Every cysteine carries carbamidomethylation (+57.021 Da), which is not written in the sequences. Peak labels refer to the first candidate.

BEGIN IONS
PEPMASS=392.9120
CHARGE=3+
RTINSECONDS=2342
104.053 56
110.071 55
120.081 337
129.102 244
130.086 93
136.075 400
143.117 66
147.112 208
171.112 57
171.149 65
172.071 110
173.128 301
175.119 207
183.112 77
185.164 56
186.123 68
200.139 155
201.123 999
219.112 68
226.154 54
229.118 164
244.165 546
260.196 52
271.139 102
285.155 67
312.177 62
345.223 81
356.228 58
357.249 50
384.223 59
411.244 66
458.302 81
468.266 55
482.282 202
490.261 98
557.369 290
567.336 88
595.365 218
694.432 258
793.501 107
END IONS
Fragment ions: 694.432 [y6], 595.365 [y5], 175.119 [y1], 482.282 [y4], 793.501 [y7], 271.139 [int. GNV], 285.155 [b3], 143.117 [a2], 411.244 [y3], 312.177 [y2], 384.223 [b4], 356.228 [a4], 171.112 [b2], 110.071 [immonium H]
Peptide: LGNVVVLAVHR
ID confidence: 99%
Precursor error: +0.2 ppm | Explained intensity: 25% | Bond coverage: 9 of 10 | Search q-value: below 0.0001 | Measured neutral mass: 1175.714 Da | Stretches of unproven order: L1-G2

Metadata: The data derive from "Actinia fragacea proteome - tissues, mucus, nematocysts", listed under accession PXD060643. The origin of the sample is Actinia fragacea. The sample: material: nematocysts; extract: SDT buffer protein extract, trypsin digest. Proteins were proteolysed with trypsin. The experiment used Q Exactive HF as its mass spectrometer.